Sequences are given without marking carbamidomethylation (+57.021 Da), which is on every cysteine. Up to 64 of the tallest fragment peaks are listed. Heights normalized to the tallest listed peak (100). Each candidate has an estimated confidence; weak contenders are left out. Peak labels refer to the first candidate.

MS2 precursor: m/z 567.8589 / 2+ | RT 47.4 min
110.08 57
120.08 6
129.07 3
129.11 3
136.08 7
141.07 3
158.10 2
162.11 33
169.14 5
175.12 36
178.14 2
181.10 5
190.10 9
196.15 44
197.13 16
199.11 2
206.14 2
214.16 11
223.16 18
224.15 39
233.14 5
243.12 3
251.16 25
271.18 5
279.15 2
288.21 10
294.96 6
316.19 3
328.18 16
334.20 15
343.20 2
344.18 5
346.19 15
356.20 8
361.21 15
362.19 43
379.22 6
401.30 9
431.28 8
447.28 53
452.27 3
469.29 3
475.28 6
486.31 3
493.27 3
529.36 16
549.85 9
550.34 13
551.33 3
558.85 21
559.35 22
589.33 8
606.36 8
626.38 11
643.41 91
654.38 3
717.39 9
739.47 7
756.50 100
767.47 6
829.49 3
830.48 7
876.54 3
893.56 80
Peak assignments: 717.39 (b6-NH3); 829.49 (b7-H2O); 830.48 (b7-NH3); 558.85 (precursor-H2O++); 559.35 (precursor-NH3++)
Best hit: LKHINQLLR
Match confidence: 0.60
Competing matches: something else, 0.40
Observed mass: 1133.703 Da

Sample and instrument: Sample origin: Homo sapiens. Digest: trypsin. The peptide ions were fragmented by HCD.